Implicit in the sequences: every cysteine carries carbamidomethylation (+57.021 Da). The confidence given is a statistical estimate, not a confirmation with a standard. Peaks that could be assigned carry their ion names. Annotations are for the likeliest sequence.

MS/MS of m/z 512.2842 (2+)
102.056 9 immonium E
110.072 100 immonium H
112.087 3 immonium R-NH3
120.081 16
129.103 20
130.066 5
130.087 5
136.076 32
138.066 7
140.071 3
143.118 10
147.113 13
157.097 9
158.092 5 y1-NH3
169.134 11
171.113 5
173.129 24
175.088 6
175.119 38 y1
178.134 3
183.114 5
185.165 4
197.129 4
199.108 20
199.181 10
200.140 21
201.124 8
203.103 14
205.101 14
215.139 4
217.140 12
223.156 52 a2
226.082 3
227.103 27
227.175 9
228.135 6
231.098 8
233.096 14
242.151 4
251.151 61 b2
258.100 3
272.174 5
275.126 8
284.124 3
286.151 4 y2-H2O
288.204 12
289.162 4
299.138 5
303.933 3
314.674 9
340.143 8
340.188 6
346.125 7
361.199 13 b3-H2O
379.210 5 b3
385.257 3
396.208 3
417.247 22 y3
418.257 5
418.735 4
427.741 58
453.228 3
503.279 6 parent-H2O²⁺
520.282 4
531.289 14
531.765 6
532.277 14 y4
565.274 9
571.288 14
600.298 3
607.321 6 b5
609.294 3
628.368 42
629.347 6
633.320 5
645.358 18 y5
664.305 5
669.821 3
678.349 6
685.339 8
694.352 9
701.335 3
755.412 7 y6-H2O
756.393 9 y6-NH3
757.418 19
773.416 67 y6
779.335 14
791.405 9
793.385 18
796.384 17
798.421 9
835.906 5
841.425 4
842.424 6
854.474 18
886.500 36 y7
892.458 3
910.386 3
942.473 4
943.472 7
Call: HLQIDIER
Estimated probability: 99%
Calculated monoisotopic mass: 1022.5509 Da
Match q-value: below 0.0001
Protein match: Protein diaphanous homolog 1 (Diaph1, O08808)

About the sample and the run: The sample analysed here came from Mus musculus. Recorded for this sample: genotype: wild type; health: healthy. The proteins were cleaved with trypsin. The spectra come from Q Exactive HF-X, and fragmentation was by HCD.